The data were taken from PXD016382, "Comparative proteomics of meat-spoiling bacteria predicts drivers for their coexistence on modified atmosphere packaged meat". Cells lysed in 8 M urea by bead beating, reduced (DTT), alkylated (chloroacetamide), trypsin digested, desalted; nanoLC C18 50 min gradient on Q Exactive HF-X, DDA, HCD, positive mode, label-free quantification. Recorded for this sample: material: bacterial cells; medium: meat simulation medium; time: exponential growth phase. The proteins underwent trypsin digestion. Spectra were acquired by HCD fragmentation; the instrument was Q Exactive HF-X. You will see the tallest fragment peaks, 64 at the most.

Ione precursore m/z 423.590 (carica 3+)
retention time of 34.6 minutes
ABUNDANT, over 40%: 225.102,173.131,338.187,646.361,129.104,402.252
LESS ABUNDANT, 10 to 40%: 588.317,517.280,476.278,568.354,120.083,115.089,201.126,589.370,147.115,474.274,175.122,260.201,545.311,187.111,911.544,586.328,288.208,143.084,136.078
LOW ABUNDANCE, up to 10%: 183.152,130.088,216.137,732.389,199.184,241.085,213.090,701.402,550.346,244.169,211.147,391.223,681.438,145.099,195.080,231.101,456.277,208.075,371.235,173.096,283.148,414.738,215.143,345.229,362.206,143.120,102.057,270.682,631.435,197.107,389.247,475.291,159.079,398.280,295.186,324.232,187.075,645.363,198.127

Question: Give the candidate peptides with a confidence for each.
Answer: AASKPIIADGGIR
Match confidence: 99%

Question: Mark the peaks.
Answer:
y1: 175.12
y2: 288.21
y3: 345.23
y4: 402.25
y5: 517.28
y6: 588.32
y7: 701.40
y9: 911.54
y9++: 456.28
b2: 143.08
b6: 568.35
b7: 681.44
b6-H2O: 550.35
a2: 115.09
internal PII: 324.23